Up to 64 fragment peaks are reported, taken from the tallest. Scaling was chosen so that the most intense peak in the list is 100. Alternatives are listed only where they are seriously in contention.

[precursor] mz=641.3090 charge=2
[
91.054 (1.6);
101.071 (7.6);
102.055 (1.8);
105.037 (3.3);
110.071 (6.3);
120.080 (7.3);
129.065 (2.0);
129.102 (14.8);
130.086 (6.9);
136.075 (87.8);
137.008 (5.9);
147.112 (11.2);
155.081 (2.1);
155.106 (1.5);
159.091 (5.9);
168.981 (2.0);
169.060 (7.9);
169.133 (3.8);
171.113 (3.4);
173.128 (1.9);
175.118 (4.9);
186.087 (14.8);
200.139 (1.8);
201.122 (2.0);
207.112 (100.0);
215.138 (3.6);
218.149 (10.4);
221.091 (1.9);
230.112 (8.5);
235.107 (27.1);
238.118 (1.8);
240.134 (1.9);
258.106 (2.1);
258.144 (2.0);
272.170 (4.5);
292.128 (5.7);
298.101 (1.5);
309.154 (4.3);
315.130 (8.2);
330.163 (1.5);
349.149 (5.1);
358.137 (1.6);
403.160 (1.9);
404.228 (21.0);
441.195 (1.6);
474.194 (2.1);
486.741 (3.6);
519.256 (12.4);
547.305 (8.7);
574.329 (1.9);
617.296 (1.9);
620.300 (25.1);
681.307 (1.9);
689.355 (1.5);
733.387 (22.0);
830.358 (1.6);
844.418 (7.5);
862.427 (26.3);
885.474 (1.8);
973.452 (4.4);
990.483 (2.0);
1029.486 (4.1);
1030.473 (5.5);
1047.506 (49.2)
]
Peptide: AYGQQ(deam)LTDWAK (high, 99%)
Precursor mass error: -0.2 ppm | Explained intensity: 84% | Backbone bonds with an ion: 9 of 10 | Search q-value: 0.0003 | Precursor neutral mass: 1280.603 Da | Order not fixed by the main ion series: A1-Y2
Fragment assignments: 207.112 a2, 136.075 imm. Y, 1047.506 y9, 235.107 b2, 862.427 y7, 620.300 y5, 733.387 y6, 404.228 y3, 129.102 y1-18, 186.087 internal GQ, 519.256 y4, 147.112 y1, 218.149 y2, 230.112 internal QQ(deam)-28, 315.130 internal GQQ(deam), 101.071 imm. Q, 844.418 y7-18, 130.086 y1-17, 159.091 imm. W, 292.128 b3, 1030.473 y9-17, 349.149 internal YGQ, 973.452 y8-17, 1029.486 y9-18, 215.138 internal LT, 486.741 y8-18^2, 258.106 internal QQ(deam), 474.194 internal TDWA, 201.122 y2-17, 990.483 y8, 221.091 internal YG, 403.160 b4-17, 200.139 y2-18, 330.163 internal LTD

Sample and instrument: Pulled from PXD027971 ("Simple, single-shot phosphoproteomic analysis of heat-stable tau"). Species listed for the study: Macaca mulatta and Rattus norvegicus. Conditions of this sample: material: dorsolateral prefrontal cortex; time: 15.5 years of age; age group: young; extract: heat-stable fraction, total lysate (unenriched). Proteins were cut into peptides with trypsin. Spectra were acquired on Q Exactive.